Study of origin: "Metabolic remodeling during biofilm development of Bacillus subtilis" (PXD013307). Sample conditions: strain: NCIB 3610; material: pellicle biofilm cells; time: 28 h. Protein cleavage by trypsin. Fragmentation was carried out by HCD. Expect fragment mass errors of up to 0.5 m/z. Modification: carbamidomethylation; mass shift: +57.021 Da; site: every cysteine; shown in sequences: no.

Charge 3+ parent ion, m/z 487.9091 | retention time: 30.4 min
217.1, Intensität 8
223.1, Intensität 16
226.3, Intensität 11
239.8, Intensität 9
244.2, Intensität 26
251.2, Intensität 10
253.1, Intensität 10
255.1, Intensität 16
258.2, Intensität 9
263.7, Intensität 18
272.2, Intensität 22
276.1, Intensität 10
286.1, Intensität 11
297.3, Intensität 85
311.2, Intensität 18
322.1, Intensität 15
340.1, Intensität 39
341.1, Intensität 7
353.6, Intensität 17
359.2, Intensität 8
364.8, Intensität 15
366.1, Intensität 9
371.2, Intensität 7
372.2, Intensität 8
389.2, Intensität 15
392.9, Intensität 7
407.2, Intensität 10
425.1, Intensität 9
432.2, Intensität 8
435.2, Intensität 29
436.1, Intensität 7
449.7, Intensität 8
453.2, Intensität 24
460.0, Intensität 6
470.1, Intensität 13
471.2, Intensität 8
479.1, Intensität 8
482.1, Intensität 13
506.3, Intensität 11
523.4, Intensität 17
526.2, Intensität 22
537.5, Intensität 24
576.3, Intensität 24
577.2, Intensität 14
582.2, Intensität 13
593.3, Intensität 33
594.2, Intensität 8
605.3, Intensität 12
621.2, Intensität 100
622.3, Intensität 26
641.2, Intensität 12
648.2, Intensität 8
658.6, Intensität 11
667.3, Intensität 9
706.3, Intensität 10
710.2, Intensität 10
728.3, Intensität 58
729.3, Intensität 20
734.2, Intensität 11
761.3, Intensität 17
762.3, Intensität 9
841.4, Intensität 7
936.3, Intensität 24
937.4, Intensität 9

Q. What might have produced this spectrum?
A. DRYWISDHIEK
Confidence in the match: confident

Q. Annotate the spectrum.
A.
y_2+: 276.1
y_3+: 389.2
y_4+: 526.2
y_4++: 263.7
y_5+: 641.2
y_6+: 728.3
y_6++: 364.8
y_7+: 841.4
b_2+: 272.2
b_3+: 435.2
b_4+: 621.2
b_4++: 311.2
b_5+: 734.2
b_7+: 936.3
b_8++: 537.5
b_10++: 658.6
y_3-H2O+: 371.2
a_3+: 407.2
a_4+ or b_9++: 593.3
parent-H2O+++: 482.1
b_3+ isotope: 436.1
b_4+ isotope: 622.3
y_6+ isotope: 729.3
b_7+ isotope: 937.4

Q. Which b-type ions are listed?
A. b2, b3, b4, b5, b7, b8 and b10.

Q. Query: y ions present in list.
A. y2, y3, y4, y5, y6 and y7.

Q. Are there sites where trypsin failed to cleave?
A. Yes, 1: after R2.